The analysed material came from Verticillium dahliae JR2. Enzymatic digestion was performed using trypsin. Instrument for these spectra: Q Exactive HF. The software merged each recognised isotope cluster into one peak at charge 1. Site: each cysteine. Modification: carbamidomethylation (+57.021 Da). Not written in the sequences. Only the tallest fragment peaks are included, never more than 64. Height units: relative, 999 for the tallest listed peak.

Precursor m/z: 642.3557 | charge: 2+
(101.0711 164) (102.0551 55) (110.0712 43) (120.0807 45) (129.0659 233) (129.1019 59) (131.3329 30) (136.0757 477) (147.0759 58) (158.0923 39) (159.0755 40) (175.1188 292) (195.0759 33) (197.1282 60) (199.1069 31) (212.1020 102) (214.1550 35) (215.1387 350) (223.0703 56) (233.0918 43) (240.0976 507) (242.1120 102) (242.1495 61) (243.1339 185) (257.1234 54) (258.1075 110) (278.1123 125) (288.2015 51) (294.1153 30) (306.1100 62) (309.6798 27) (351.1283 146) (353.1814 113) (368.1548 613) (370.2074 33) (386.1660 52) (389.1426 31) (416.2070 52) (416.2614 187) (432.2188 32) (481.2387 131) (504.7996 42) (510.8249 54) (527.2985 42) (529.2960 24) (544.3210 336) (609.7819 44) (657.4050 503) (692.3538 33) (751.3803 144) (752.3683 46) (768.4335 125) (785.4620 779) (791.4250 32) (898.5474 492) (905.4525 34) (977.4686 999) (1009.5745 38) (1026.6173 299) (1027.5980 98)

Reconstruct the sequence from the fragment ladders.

The precursor, m/z 642.3557 with charge state 2+, has neutral mass 1282.697 Da.

Take water plus a proton (19.018) as the start and read the y series from the C-terminus:
y1 175.1188: +156.1010 = R
y2 288.2015: +113.0827 = L/I
y3 416.2614: +128.0599 = Q
y4 544.3210: +128.0596 = Q
y5 657.4050: +113.0840 = L/I
y6 785.4620: +128.0570 = Q
y7 898.5474: +113.0854 = L/I
y8 1026.6173: +128.0699 = Q
Last y -> MH+ (whole peptide): 257.09 = possibly C(+57.02) + P, or E + Q (order not shown)

The b ladder begins at 1.007 (a proton) and is read from the N-terminus:
b2 258.1075: +257.1002 = possibly A + W, or C(+57.02) + P, or E + Q (order not shown)
b3 386.1660: +128.0585 = Q

Reading, N- to C-terminus: [257.1002]QLQLQQLR (unresolved stretches are given as masses). Leu and Ile weigh the same, so both are written L.

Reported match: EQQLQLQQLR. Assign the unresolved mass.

EQ accounts for the 257.1002 gap (calc. 257.101).
Total: 1282.699 Da calculated, 1282.697 Da from the precursor.

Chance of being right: 99%
Peak assignments:
- 785.46: y6
- 368.15: b3-H2O
- 240.10: b2-H2O
- 657.41: y5
- 898.55: y7
- 544.32: y4
- 1026.62: y8
- 175.12: y1
- 416.26: y3
- 101.07: immonium Q
- 481.24: b4-H2O
- 768.43: y6-NH3
- 258.11: b2
- 242.15: internal-QL
- 102.06: a1
- 257.12: internal-QQ
- 386.17: b3
- 288.20: y2
- 527.30: y4-NH3
- 158.09: y1-NH3
- 1009.57: y8-NH3
- 214.16: internal-QL-CO
- 370.21: internal-QQL